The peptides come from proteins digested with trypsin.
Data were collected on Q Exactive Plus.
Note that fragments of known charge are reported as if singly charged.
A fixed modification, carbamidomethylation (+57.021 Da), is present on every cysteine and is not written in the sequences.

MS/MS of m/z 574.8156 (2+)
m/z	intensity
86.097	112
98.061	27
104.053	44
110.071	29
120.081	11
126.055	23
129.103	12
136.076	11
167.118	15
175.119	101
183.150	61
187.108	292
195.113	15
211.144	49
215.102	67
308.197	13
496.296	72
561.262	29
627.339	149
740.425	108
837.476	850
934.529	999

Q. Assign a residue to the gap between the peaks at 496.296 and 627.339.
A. Measured gap 131.043 versus residue mass 131.040: a match to methionine (M).

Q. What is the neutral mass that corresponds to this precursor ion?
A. 1147.617 Da. Working: subtract the proton mass 1.00728 from the m/z, then multiply by 2.

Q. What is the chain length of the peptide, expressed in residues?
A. The peptide is 10 residues long.

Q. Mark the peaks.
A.
* 175.119 = y1
* 496.296 = y4
* 627.339 = y5
* 740.425 = y6
* 837.476 = y7
* 934.529 = y8
* 215.102 = b2
* 187.108 = a2
* 167.118 = int. PP-CO
* 183.150 = int. PI-CO
* 195.113 = int. PP
* 211.144 = int. PI
* 308.197 = int. PPI
* 86.097 = Imm-L/I
* 104.053 = Imm-M
* 110.071 = Imm-H

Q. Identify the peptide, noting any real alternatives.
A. DVPPIMHALR
Certainty: 0.99

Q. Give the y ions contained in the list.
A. y1, y4, y5, y6, y7 and y8.

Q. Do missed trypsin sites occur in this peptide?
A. Count: 0.

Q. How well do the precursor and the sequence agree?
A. Taking 574.8159 as the calculated m/z, the error equals -0.5 ppm.

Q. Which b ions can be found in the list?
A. b2.